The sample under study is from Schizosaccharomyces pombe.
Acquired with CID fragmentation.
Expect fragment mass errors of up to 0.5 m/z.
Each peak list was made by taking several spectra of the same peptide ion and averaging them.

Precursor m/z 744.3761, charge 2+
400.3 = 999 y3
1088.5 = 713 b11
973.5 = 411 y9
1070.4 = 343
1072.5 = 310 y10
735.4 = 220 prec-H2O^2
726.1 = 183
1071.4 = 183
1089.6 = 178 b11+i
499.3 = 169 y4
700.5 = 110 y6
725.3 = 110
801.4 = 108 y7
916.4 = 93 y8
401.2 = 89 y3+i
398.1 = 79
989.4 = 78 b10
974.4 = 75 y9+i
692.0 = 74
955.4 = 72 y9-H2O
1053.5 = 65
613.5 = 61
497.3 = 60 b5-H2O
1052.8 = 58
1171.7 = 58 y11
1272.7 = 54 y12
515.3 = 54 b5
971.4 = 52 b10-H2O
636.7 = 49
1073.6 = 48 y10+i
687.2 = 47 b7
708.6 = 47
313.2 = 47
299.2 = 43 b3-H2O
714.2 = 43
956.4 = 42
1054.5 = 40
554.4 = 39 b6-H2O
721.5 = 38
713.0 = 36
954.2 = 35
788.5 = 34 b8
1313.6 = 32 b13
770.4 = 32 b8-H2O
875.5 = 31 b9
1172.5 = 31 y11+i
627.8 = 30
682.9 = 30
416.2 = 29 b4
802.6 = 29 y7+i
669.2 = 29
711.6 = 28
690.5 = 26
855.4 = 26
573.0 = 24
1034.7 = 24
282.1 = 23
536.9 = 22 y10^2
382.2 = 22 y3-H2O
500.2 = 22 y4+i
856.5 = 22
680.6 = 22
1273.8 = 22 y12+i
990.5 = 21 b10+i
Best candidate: SQTVVGDTSNVPQR
How sure: near certain, 99%
Other possibilities: nothing close
Chemical formula: C60H102N20O24; Theoretical neutral mass: 1486.7376 Da; Matched intensity: 71%; Bond coverage: 11 of 13; Stretches of unproven order: S1-Q2, P12-Q13